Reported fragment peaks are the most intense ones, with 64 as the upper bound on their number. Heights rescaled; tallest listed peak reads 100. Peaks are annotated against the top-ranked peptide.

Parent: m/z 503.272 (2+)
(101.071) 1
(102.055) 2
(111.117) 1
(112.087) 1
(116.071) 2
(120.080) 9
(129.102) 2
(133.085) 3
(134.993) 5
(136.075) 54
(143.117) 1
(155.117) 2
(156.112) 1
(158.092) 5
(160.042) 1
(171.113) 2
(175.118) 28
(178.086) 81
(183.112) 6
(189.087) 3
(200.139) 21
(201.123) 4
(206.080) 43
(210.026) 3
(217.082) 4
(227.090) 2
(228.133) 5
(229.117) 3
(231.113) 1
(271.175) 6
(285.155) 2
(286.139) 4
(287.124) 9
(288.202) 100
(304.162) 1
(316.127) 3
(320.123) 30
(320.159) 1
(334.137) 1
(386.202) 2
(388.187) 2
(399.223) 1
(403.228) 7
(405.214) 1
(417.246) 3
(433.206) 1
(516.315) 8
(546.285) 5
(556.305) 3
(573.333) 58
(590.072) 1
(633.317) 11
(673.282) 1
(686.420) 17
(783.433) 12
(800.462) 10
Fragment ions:
175.118 y1+ +R
288.202 y2+ +L
403.228 y3+ +D
516.315 y4+ +L
573.333 y5+ +G
686.420 y6+ +L
800.462 y7+ +N
206.080 b1+ +[Acetyl]-Y
320.123 b2+ +N
433.206 b3+ +L
158.092 y1-NH3+
271.175 y2-NH3+
386.202 y3-NH3+
556.305 y5-NH3+
783.433 y7-NH3+
178.086 a1+
405.214 a3+
143.117 int(LG-CO)
171.113 int(LG)
200.139 int(NL-CO)
201.123 int(LD-CO)
228.133 int(NL)
229.117 int(LD)
285.155 int(NLG)
286.139 int(GLD)
399.223 int(LGLD)
112.087 imm(R-NH3)
136.075 imm(Y)
Best hit: [Acetyl]-YNLGLDLR
Posterior probability: 99%
Chemical formula: C45H72N12O14; Monoisotopic mass: 1004.5291 Da; Explained intensity: 85%

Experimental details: Source species: Homo sapiens. Sample details: run type: fraction series; material: post-mortem brain tissue; clinical group: dementia; fraction: ERLIC fraction 06. Proteins were cut into peptides with trypsin. Fragmentation was done with HCD.